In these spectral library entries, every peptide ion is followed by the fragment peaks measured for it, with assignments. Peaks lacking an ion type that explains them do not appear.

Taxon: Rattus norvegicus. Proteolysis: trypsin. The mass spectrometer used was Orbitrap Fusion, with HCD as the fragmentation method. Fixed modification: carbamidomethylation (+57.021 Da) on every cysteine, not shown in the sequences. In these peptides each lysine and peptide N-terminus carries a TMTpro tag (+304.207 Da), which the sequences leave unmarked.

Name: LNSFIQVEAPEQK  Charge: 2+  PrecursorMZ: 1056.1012
120.0809 | 16 immonium F
305.2145 | 79 whole tag
390.3040 | 28 a1
418.2986 | 57 b1
451.3202 | 59 y1
532.3417 | 25 b2
579.3789 | 19 y2
619.3736 | 41 b3
738.4477 | 20 a4
766.4420 | 45 b4
805.4741 | 100 y4
851.5307 | 15 a5
876.5103 | 33 y5
879.5270 | 39 b5
1005.5533 | 28 y6
1007.5841 | 45 b6
1106.6532 | 20 b7
1235.6929 | 15 b8
1306.7345 | 19 b9
Confidence in the match: 99%

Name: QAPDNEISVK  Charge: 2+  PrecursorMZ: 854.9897
305.2142 | 22 whole tag
327.1295 | 5 int PDN
405.2778 | 18 a1
433.2727 | 100 b1
451.3197 | 57 y1
456.1721 | 13 int PDNE
476.3150 | 17 a2
504.3099 | 60 b2
550.3882 | 16 y2
569.2566 | 6 int PDNEI
637.4200 | 47 y3
656.2883 | 3 int PDNEIS
716.3898 | 17 b4
750.5038 | 17 y4
830.4326 | 7 b5
845.9830 | 3 precursor-18(2+)
846.4774 | 6 precursor-17(2+)
879.5463 | 5 y5
931.4794 | 4 a6
942.4479 | 3 b6-17
959.4750 | 23 b6
993.5890 | 19 y6
1044.5667 | 3 a7
1072.5587 | 13 b7
1141.5800 | 4 b8-18
1159.5908 | 9 b8
1187.6588 | 3 y8-18
1205.6682 | 25 y8
1240.6486 | 7 b9-18
1258.6593 | 5 b9
1276.7057 | 13 y9
Confidence in the match: 99%

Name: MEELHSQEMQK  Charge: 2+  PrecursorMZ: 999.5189
225.0985 | 7 int HS
305.2146 | 48 whole tag
408.2602 | 11 a1
436.2552 | 37 b1
451.3203 | 66 y1
537.3046 | 9 a2
561.3681 | 6 y2-18
562.3520 | 9 y2-17
565.2981 | 48 b2
579.3788 | 29 y2
644.8123 | 10 b8(2+)
666.3454 | 24 a3
694.3403 | 100 b3
710.4191 | 34 y3
779.4296 | 21 a4
807.4247 | 78 b4
839.4617 | 29 y4
916.4876 | 32 a5
944.4824 | 56 b5
950.4941 | 7 y5-17
967.5208 | 19 y5
990.5146 | 9 precursor-18(2+)
991.0055 | 15 precursor-17(2+)
1003.5201 | 7 a6
1031.5178 | 14 b6
1054.5513 | 59 y6
1141.5657 | 9 b7-18
1159.5731 | 9 b7
1191.6096 | 26 y7
1260.6162 | 8 a8
1288.6166 | 27 b8
1304.6963 | 9 y8
1391.6649 | 8 a9
1419.6593 | 12 b9
1547.7183 | 11 b10
1562.7788 | 9 y10
Confidence in the match: 99%

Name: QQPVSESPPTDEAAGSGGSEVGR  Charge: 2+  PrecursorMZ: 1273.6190
175.1190 | 7 y1
215.1142 | 3 y2-17
232.1405 | 6 y2
305.2146 | 15 whole tag
331.2092 | 13 y3
405.2784 | 19 a1
411.1874 | 6 int ESPP
433.2732 | 93 b1
533.3368 | 25 a2
561.3317 | 100 b2
604.3064 | 4 y6
658.3849 | 5 b3
661.3268 | 9 y7
729.4581 | 13 a4
740.4280 | 3 b4-17
743.8427 | 11 y16(2+)
748.3593 | 5 y8
757.4529 | 27 b4
805.3801 | 12 y9
844.4841 | 12 b5
876.4176 | 8 y10
945.5311 | 4 a6
947.4535 | 17 y11
955.5167 | 7 b6-18
973.5275 | 18 b6
1042.5469 | 7 b7-18
1048.4834 | 3 y22-18(2+)
1058.4867 | 5 y12-18
1060.5590 | 29 b7
1076.4958 | 45 y12
1191.5228 | 5 y13
1265.1055 | 17 precursor-17(2+)
1389.6255 | 13 y15
1468.6615 | 3 y16-18
1470.7373 | 6 b11
1486.6747 | 32 y16
1573.7063 | 15 y17
1789.7808 | 7 y19
1985.8972 | 13 y21
Confidence in the match: 99%

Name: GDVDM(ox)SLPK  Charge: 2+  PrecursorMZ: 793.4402
305.2143 | 17 whole tag
362.2358 | 5 b1
449.2680 | 6 a2
451.3197 | 17 y1
477.2628 | 29 b2
548.3359 | 14 a3
548.3727 | 100 y2
576.3315 | 9 b3
661.4568 | 12 y3
663.3634 | 9 a4
691.3582 | 31 b4
748.4890 | 7 y4
761.4420 | 52 precursor-64(2+)
774.3954 | 8 b5-64
831.5261 | 10 y5-64
838.3931 | 4 b5
861.4276 | 16 b6-64
895.5246 | 3 y5
897.4301 | 2 a6
907.4164 | 4 b6-18
925.4261 | 8 b6
946.5587 | 3 y6-64
974.5109 | 20 b7-64
1010.5137 | 4 a7
1020.5000 | 4 b7-18
1038.5103 | 8 b7
1045.6204 | 4 y7-64
Confidence in the match: 99%